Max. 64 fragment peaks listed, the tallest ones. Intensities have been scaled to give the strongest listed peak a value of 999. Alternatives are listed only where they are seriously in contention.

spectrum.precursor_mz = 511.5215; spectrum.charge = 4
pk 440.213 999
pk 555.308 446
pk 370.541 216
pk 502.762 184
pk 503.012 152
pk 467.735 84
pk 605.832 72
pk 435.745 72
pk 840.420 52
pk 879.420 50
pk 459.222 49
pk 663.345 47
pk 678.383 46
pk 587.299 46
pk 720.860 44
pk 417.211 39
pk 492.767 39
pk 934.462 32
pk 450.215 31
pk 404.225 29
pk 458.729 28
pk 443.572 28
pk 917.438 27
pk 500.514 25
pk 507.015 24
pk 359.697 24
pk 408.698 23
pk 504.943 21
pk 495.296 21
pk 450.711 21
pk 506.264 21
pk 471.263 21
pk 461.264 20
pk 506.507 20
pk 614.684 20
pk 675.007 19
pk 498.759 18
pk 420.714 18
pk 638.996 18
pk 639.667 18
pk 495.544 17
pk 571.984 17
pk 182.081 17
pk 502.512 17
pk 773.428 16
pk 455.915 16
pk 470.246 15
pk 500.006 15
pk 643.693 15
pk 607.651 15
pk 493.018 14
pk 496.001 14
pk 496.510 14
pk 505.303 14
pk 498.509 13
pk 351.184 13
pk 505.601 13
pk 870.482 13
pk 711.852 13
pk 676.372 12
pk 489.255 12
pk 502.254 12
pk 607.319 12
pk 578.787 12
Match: KKAFQDDTPAAPPPKREF, probability 99%
Mods: none; Elemental formula: C93H143N25O27; Share of listed intensity explained: 41%; Protein: Cytochrome b6-f complex subunit petO, chloroplastic (PETO, Q9LLC6); Organism: Chlamydomonas reinhardtii; Neutral mass: 2042.057 Da
Fragment annotation: b(6)-NH3++ = 351.184, b(6)++ = 359.697, y(10)+++ = 370.541, y(11)+++ = 404.225, b(7)-NH3++ = 408.698, b(7)++ = 417.211, y(7)++ = 435.745, b(8)-H2O++ = 458.729, b(8)-NH3++ = 459.222, b(8)++ = 467.735, y(8)++ = 471.263, parent-H2O++++ = 507.015, y(10)++ = 555.308, b(11)-NH3++ = 578.787, b(11)++ = 587.299, y(11)++ = 605.832, y(17)+++ = 638.996, y(12)++ = 663.345, y(5)+ = 676.372, y(13)-H2O++ = 711.852, y(13)++ = 720.860, y(6)+ = 773.428, y(7)+ = 870.482, b(8)-NH3+ = 917.438, b(8)+ = 934.462

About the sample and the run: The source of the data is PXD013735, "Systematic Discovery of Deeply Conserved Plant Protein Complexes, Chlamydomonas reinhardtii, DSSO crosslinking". This one is from Chlamydomonas reinhardtii. The proteins underwent chymotrypsin digestion. Mass spectrometer Orbitrap Fusion Lumos, fragmentation CID.